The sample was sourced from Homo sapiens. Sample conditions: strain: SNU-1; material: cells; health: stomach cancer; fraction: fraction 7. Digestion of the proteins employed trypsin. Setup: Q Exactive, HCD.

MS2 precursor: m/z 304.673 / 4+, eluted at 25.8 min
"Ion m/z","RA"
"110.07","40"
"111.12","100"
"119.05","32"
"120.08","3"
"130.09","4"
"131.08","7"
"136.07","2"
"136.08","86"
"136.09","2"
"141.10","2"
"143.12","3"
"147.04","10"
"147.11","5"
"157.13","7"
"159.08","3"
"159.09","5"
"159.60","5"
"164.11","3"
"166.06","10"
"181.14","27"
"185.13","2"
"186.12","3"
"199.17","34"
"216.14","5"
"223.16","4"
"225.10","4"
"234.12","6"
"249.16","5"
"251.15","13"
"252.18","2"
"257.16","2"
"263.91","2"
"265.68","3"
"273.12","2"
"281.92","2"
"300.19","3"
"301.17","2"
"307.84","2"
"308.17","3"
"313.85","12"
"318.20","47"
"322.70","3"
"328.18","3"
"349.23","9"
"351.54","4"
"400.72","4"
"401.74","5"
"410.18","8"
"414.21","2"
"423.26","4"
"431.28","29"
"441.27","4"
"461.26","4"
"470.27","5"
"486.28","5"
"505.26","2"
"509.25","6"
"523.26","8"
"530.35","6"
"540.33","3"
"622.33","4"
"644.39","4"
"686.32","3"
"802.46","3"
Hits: {"YIHSANVLHR[Label:13C(6)]": "99%"}
Modifications: a heavy SILAC label on R10; Intensity explained: 54%; Bonds covered: 8 of 9; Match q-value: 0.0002; Measured neutral mass: 1214.663 Da; Stretches of unproven order: S4-A5
Ions assigned: 110.07 = H immonium | 131.08 = internal SA-CO | 136.08 = Y immonium | 159.08 = internal SA | 159.60 = y2++ | 164.11 = y1-NH3+ | 181.14 = y1+ | 216.14 = y3++ | 223.16 = internal IH-CO | 225.10 = internal HS | 249.16 = a2+ | 251.15 = internal IH | 257.16 = y4-NH3++ | 263.91 = y9++++ | 265.68 = y4++ | 273.12 = internal SAN | 300.19 = y2-H2O+ | 301.17 = y2-NH3+ | 313.85 = y8+++ | 318.20 = y2+ | 322.70 = y5++ | 351.54 = y9+++ | 401.74 = y7++ | 410.18 = internal HSAN | 414.21 = b3+ | 431.28 = y3+ | 461.26 = y8-H2O++ | 470.27 = y8++ | 530.35 = y4+ | 644.39 = y5+ | 802.46 = y7+